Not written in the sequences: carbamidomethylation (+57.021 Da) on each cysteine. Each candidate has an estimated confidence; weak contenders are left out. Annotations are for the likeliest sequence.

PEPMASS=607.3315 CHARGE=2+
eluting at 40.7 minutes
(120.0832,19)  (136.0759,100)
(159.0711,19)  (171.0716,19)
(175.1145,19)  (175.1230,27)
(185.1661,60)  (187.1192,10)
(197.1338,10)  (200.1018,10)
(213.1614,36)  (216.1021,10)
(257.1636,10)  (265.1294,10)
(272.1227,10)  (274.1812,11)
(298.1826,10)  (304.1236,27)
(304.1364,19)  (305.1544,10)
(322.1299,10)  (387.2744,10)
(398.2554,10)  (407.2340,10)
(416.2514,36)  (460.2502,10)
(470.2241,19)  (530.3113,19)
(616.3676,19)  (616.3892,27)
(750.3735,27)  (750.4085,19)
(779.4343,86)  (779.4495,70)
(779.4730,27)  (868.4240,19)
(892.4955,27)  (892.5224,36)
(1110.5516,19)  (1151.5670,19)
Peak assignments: y1 +R 175.1230, y2 +V 274.1812, y3 +L 387.2744, y5 +TQ 616.3676, y6 +Y 779.4343, y7 +L 892.5224, b2 +GT 159.0711, b3 +Y 322.1299, y2-NH3 257.1636, b3-H2O 304.1236, Y immonium 136.0759
Assignment: GTYLYTQLVR
Reliability: very strong, 99%
Chemical formula: C56H88N14O16
Monoisotopic mass: 1212.6503 Da
Matched intensity: 37%
Backbone bonds with an ion: 7 of 9
Precursor neutral mass: 1212.648 Da
Order taken from the database: G1-T2, T6-Q7

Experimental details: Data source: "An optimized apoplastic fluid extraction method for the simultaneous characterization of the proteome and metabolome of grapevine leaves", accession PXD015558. The sample material stems from Vitis vinifera. The sample: material: leaf apoplastic fluid; extract: apoplastic proteins, methanol/ammonium acetate precipitated, in-gel trypsin digest. The protease here was trypsin. Spectra were acquired on TripleTOF 6600.